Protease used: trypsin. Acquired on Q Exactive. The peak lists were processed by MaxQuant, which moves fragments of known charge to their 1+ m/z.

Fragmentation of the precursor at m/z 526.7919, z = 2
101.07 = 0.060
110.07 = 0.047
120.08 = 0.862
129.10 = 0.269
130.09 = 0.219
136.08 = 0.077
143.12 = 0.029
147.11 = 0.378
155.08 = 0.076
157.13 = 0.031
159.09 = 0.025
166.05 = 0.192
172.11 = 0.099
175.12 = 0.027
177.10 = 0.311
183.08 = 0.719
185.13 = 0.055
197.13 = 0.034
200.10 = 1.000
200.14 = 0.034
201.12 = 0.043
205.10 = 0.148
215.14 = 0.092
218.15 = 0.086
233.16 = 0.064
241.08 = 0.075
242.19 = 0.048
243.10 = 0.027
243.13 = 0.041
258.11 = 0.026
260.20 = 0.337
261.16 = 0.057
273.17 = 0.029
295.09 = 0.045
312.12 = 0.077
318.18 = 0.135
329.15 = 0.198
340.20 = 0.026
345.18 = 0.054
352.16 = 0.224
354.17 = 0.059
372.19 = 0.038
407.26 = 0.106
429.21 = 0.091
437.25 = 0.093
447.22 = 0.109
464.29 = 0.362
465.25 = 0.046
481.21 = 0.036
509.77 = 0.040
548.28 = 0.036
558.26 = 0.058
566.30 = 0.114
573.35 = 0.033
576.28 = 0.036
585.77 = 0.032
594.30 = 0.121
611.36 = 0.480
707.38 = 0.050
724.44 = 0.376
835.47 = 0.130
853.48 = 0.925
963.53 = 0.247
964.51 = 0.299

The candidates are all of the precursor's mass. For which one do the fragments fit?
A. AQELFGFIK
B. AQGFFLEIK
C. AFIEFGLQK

Option: A; peptide: AQELFGFIK. The b and y ion matches total 9 for A, 4 for B and 1 for C.

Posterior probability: 99%
Peak identities: 101.07: immonium Q; 120.08: immonium F; 129.10: y1-H2O; 130.09: y1-NH3; 147.11: y1; 172.11: a2; 177.10: int. FG-CO; 183.08: b2-NH3; 200.10: b2; 205.10: int. FG; 215.14: int. EL-CO; 233.16: int. LF-CO; 242.19: y2-H2O; 243.13: int. EL; 258.11: int. QE; 260.20: y2; 261.16: int. LF; 312.12: b3-NH3; 318.18: int. LFG; 329.15: b3; 352.16: int. FGF; 407.26: y3; 447.22: int. ELFG; 464.29: y4; 465.25: int. LFGF; 611.36: y5; 724.44: y6; 835.47: y7-H2O; 853.48: y7; 963.53: y8-H2O; 964.51: y8-NH3